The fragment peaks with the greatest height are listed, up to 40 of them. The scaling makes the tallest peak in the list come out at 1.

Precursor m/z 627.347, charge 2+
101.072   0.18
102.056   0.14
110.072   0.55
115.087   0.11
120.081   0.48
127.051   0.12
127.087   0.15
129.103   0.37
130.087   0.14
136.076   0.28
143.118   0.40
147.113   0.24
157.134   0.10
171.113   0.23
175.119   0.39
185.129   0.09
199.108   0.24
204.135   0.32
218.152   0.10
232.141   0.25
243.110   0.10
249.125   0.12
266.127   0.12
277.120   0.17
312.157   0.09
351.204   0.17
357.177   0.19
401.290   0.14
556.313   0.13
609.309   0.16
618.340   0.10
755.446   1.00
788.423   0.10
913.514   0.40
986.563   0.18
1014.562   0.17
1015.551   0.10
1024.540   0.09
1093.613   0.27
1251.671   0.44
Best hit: AAPTGTPVLVN(deam)GR
Estimated probability: 0.90
Lower-ranked matches: none found
Mods: deamidation on N11; Molecular formula: C54H92N16O18; Theoretical neutral mass: 1252.6776 Da; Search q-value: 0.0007; Observed mass: 1252.679 Da
Assigned peaks: 755.446 y7; 913.514 y9; 175.119 y1; 1093.613 y11-H2O; 232.141 y2; 357.177 internal PTGT; 1014.562 y10; 556.313 y11^2+; 115.087 a2; 618.340 p-H2O^2+

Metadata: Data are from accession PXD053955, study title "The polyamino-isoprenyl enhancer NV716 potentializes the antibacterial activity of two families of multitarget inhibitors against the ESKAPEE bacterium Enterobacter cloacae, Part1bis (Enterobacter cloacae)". Source organism: Enterobacter cloacae. The sample: strain: ATCC 23355; material: cell lysate; extract: streptavidin enrichment of click-labelled proteins. Proteins were cut into peptides with trypsin. The instrument in this experiment was Q Exactive Plus. The peak lists were processed by MaxQuant, which moves fragments of known charge to their 1+ m/z.